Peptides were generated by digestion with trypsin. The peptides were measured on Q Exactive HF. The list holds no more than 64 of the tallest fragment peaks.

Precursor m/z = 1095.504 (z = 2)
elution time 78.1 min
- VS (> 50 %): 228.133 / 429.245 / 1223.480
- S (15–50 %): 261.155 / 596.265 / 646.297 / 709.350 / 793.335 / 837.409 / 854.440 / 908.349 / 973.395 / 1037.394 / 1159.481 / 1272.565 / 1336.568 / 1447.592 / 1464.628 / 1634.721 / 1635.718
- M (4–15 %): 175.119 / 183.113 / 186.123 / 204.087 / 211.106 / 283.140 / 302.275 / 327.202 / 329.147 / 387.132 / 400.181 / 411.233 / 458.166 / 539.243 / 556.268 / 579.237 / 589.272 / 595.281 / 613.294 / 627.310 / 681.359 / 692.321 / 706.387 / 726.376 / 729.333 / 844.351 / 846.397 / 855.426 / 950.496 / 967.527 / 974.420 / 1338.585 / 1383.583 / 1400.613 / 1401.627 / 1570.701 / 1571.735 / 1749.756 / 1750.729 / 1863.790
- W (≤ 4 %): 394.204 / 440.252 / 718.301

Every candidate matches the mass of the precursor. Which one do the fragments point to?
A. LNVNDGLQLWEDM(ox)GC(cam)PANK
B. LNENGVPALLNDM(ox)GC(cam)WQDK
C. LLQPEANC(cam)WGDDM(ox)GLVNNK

Answer: A
Counting the matched b and y ions gives 20 for A, 3 for B and 1 for C.

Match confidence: 99%
Peak identities: 429.245 = y_4, 1223.480 = y_10, 228.133 = b_2, 1336.568 = y_11, 1037.394 = y_9, 1464.628 = y_12, 1159.481 = y_10-64, 908.349 = y_8, 1272.565 = y_11-64, 793.335 = y_7, 1447.592 = y_12-17, 837.409 = b_8-17, 1635.718 = y_14 13C, 261.155 = y_2, 646.297 = y_6, 596.265 = b_6-17, 1634.721 = y_14, 854.440 = b_8, 709.350 = b_7-17, 327.202 = b_3, 726.376 = b_7, 1863.790 = y_16, 411.233 = y_4-18, 729.333 = y_7-64, 283.140 = internal PAN, 1749.756 = y_15, 400.181 = internal NDGL, 329.147 = internal VND, 539.243 = b_5-17, 556.268 = b_5, 211.106 = b_2-17, 589.272 = y_5, 950.496 = b_9-17, 967.527 = b_9, 613.294 = b_6, 595.281 = b_6-18